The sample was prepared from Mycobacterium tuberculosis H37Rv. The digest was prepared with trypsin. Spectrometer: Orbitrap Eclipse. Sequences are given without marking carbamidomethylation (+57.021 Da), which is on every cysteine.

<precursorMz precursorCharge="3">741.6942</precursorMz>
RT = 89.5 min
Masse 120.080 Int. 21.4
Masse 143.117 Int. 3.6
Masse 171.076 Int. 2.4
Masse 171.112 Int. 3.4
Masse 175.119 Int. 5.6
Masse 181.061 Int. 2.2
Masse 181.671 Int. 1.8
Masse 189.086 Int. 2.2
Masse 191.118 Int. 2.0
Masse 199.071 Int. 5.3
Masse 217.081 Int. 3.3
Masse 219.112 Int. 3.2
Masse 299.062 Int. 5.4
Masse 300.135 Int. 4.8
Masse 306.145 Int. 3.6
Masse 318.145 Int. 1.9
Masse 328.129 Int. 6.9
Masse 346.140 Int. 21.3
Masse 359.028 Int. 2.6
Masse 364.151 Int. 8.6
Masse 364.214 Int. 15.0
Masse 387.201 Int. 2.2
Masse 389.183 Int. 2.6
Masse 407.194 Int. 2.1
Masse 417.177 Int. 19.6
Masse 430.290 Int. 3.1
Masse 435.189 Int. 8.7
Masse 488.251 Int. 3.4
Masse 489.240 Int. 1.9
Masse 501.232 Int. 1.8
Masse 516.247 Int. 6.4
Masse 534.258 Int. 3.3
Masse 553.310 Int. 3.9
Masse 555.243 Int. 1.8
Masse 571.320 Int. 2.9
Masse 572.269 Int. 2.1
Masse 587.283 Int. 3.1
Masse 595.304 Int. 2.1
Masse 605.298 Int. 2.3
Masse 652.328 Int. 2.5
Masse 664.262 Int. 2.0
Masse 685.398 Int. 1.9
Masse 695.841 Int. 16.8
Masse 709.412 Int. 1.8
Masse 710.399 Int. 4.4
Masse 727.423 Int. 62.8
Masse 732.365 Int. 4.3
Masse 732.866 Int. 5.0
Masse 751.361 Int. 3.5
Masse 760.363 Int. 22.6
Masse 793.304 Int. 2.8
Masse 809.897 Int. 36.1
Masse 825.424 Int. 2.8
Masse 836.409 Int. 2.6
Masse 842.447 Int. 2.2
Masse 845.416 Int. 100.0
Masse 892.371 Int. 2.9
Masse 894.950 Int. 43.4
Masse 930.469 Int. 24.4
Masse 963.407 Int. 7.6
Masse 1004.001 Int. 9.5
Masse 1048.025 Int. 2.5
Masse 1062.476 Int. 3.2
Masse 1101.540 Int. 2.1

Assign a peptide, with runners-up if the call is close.
1. ESFAVAVESNAFEDPAEVRR, probability 99%

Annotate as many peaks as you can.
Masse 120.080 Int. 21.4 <immonium F>
Masse 143.117 Int. 3.6 <internal AV-28>
Masse 171.076 Int. 2.4 <unknown>
Masse 171.112 Int. 3.4 <internal AV>
Masse 175.119 Int. 5.6 <y1>
Masse 181.061 Int. 2.2 <unknown>
Masse 181.671 Int. 1.8 <unknown>
Masse 189.086 Int. 2.2 <a2>
Masse 191.118 Int. 2.0 <internal FA-28>
Masse 199.071 Int. 5.3 <b2-18>
Masse 217.081 Int. 3.3 <b2>
Masse 219.112 Int. 3.2 <internal FA>
Masse 299.062 Int. 5.4 <unknown>
Masse 300.135 Int. 4.8 <unknown>
Masse 306.145 Int. 3.6 <internal SFA>
Masse 318.145 Int. 1.9 <unknown>
Masse 328.129 Int. 6.9 <unknown>
Masse 346.140 Int. 21.3 <b3-18>
Masse 359.028 Int. 2.6 <unknown>
Masse 364.151 Int. 8.6 <b3>
Masse 364.214 Int. 15.0 <y6^2>
Masse 387.201 Int. 2.2 <unknown>
Masse 389.183 Int. 2.6 <unknown>
Masse 407.194 Int. 2.1 <a4>
Masse 417.177 Int. 19.6 <b4-18>
Masse 430.290 Int. 3.1 <y3>
Masse 435.189 Int. 8.7 <b4>
Masse 488.251 Int. 3.4 <unknown>
Masse 489.240 Int. 1.9 <unknown>
Masse 501.232 Int. 1.8 <unknown>
Masse 516.247 Int. 6.4 <b5-18>
Masse 534.258 Int. 3.3 <b5>
Masse 553.310 Int. 3.9 <internal PAEVR>
Masse 555.243 Int. 1.8 <unknown>
Masse 571.320 Int. 2.9 <unknown>
Masse 572.269 Int. 2.1 <unknown>
Masse 587.283 Int. 3.1 <b6-18>
Masse 595.304 Int. 2.1 <y10^2>
Masse 605.298 Int. 2.3 <b6>
Masse 652.328 Int. 2.5 <y11^2>
Masse 664.262 Int. 2.0 <unknown>
Masse 685.398 Int. 1.9 <unknown>
Masse 695.841 Int. 16.8 <y12^2>
Masse 709.412 Int. 1.8 <y6-18>
Masse 710.399 Int. 4.4 <y6-17>
Masse 727.423 Int. 62.8 <y6>
Masse 732.365 Int. 4.3 <unknown>
Masse 732.866 Int. 5.0 <unknown>
Masse 751.361 Int. 3.5 <y13-18^2>
Masse 760.363 Int. 22.6 <y13^2>
Masse 793.304 Int. 2.8 <unknown>
Masse 809.897 Int. 36.1 <y14^2>
Masse 825.424 Int. 2.8 <y7-17>
Masse 836.409 Int. 2.6 <y15-18^2>
Masse 842.447 Int. 2.2 <y7>
Masse 845.416 Int. 100.0 <y15^2>
Masse 892.371 Int. 2.9 <unknown>
Masse 894.950 Int. 43.4 <y16^2>
Masse 930.469 Int. 24.4 <y17^2>
Masse 963.407 Int. 7.6 <unknown>
Masse 1004.001 Int. 9.5 <y18^2>
Masse 1048.025 Int. 2.5 <unknown>
Masse 1062.476 Int. 3.2 <unknown>
Masse 1101.540 Int. 2.1 <y9-17>